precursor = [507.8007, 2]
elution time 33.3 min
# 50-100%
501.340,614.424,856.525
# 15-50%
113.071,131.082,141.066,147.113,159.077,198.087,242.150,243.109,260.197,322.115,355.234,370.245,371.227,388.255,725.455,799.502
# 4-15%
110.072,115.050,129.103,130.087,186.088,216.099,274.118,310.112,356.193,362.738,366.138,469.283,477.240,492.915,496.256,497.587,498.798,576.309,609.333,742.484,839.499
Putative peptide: GTGGQLLQLK
Match probability: 0.99
Alternative assignments: nothing close
PTMs: none | Calculated mass: 1013.5869 Da | Explained intensity: 85% | Cleavages seen: 8 of 9 | Taxon: Homo sapiens | Precursor neutral mass: 1013.587 Da
Labelled peaks: int(GG) (115.050), y1-H2O (129.103), y1-NH3 (130.087), a2 (131.082), b2-H2O (141.066), y1 (147.113), b2 (159.077), int(GQ) (186.088), b3-H2O (198.087), b3 (216.099), int(QL) (242.150), int(GGQ) (243.109), y2 (260.197), int(QLL) (355.234), int(GGQL) (356.193), y3-H2O (370.245), y3-NH3 (371.227), y3 (388.255), b6-H2O (496.256), precursor-H2O²⁺ (498.798), y4 (501.340), b7-H2O (609.333), y5 (614.424), y6-NH3 (725.455), y6 (742.484), y7 (799.502), y8-NH3 (839.499), y8 (856.525)

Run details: The sample was sourced from Homo sapiens. The fragments were produced by HCD.